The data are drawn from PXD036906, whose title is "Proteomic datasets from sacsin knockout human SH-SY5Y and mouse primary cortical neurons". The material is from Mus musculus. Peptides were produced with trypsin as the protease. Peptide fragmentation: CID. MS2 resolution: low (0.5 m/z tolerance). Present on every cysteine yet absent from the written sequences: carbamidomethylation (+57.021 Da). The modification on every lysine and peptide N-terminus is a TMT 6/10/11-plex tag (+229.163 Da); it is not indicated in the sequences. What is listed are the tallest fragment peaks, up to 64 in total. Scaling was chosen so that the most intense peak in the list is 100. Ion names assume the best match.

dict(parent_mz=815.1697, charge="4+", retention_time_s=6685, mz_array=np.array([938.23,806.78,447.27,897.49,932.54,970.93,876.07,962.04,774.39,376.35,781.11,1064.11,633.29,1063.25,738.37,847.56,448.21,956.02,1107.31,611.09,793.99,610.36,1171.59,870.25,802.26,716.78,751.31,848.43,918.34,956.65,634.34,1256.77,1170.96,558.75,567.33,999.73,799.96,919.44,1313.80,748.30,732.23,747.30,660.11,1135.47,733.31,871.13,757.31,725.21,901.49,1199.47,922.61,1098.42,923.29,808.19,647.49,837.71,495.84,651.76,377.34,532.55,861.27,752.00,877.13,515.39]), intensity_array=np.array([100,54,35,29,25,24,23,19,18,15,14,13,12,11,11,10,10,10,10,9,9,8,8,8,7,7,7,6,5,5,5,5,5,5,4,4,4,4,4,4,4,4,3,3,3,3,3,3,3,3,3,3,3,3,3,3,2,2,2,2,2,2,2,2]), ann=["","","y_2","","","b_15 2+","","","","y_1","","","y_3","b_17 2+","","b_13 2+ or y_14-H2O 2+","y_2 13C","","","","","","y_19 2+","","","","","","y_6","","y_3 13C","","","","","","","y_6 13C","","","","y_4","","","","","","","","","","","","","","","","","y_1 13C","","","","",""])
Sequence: SGPFGQIFRPDN(deam)FVFGQSGAGNNWAK [moderate, 80%]; something unlisted [very low, 20%]